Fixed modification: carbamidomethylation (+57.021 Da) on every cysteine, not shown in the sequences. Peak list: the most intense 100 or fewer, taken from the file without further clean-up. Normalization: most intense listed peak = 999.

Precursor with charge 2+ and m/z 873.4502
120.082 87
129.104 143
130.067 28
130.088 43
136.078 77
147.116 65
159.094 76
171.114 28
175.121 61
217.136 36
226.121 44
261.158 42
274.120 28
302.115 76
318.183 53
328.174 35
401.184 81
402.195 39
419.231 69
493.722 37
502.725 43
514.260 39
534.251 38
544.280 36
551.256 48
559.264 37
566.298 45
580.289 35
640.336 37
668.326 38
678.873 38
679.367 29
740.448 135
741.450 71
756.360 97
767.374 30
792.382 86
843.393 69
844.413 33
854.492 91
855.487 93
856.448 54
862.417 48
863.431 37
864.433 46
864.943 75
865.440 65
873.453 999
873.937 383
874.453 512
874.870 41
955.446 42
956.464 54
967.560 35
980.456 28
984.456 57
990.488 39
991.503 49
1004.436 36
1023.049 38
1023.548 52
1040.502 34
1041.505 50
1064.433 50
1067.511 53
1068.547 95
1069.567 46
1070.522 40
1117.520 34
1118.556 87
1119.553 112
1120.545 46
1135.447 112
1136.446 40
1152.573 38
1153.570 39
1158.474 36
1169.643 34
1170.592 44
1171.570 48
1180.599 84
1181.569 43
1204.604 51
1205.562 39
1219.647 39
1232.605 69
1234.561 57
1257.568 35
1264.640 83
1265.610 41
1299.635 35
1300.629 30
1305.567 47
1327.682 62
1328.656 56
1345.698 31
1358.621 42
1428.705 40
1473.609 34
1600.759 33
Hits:
1) FFERPDFQLFTGNK | 99%
Modified residues: none
Chemical formula: C83H116N20O22
Precursor error: +16.3 ppm
Explained intensity: 17%
Source protein: ERO1-like protein alpha (ERO1A, Q96HE7)
Species: Homo sapiens
Peptide ends: one end was not made by the enzyme
Matched peaks: imm F = 120.082; y1-H2O = 129.104; y1-NH3 = 130.088; y1 = 147.116; y2 = 261.158; y3 = 318.183; y4-NH3 = 402.195; y4 = 419.231; b8^2+ = 534.251; y5 = 566.298; b4 = 580.289; y6 = 679.367; b6 = 792.382; precursor-H2O^2+ = 864.433; precursor-NH3^2+ = 864.943; precursor-NH3^2+ M+1 = 865.440; b8 = 1067.511; b9 = 1180.599; b10 = 1327.682; b11 = 1428.705

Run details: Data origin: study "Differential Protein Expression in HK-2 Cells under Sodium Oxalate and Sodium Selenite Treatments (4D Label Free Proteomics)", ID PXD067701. The biological source of the sample is Homo sapiens. Digested with trypsin. Acquisition: HCD on Q Exactive.